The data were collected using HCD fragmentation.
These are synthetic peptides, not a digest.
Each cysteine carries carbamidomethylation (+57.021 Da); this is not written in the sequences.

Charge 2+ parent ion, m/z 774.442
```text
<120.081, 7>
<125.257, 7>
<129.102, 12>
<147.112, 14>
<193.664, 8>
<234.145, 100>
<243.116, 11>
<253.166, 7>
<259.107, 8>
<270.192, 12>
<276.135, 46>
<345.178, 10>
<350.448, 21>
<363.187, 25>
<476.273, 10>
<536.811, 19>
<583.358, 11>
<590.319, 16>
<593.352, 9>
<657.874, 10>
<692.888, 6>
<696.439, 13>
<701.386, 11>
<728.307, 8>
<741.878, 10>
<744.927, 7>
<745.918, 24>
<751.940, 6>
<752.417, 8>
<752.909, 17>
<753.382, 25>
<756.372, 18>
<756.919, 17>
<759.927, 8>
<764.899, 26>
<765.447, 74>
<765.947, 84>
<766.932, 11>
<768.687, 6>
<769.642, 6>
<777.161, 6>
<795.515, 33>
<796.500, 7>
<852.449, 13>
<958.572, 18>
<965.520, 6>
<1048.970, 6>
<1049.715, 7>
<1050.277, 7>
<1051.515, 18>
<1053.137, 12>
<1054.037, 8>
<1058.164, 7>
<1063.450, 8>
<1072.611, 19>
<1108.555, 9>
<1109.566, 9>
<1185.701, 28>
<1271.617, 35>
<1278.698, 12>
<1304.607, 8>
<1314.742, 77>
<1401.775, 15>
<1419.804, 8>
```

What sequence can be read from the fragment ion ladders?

Precursor neutral mass is 1546.869 Da (m/z 774.442, charge state 2+).

The y ions, taken from the C-terminus, build up from water plus a proton (19.018):
y1 147.112: +128.094 = K
y2 234.145: +87.033 = S
y3 363.187: +129.042 = E
y4 476.273: +113.086 = L/I
y5 590.319: +114.046 = N
y6 753.382: +163.063 = Y
y7 852.449: +99.067 = V
y8 965.520: +113.071 = L/I
y(n) 1278.698: +313.178 = a stretch that the mass alone does not identify
From the last y ion to the whole peptide (MH+): 269.18 = a gap, perhaps L/I + R

Take a proton (1.007) as the start and read the b series from the N-terminus:
b2 270.192: +269.185 = a gap, perhaps L/I + R
b(n) 583.358: +313.166 = a stretch that the mass alone does not identify
b(n) 696.439: +113.081 = L/I
b(n) 795.515: +99.076 = V
b(n) 958.572: +163.057 = Y
b(n) 1072.611: +114.039 = N
b(n) 1185.701: +113.090 = L/I
b(n) 1314.742: +129.041 = E
b(n) 1401.775: +87.033 = S
Last b ion to whole peptide (MH+, less water): 128.09 = K

That gives [gap 269.185][gap 313.166]LVYNLESK; these steps do not settle the rest. I and L are not distinguished.

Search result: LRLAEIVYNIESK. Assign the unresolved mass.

Gap 269.185 -> LR (269.185)
Gap 313.166 -> LAE (313.164)
Peptide mass: 1546.872 Da (calculated).

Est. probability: 99%
Peaks accounted for:
y1	147.11
y2	234.15
y3	363.19
y4	476.27
y5	590.32
y6	753.38
y7	852.45
y8	965.52
y11	1278.70
b2	270.19
b5	583.36
b6	696.44
b7	795.52
b8	958.57
b9	1072.61
b9++	536.81
b10	1185.70
b10++	593.35
b11	1314.74
b11++	657.87
b12	1401.78
b12++	701.39
y1-H2O	129.10
y3-H2O	345.18
b2-NH3	253.17
b12-NH3++	692.89
parent-H2O++	765.45
parent-H2O++ isotope	765.95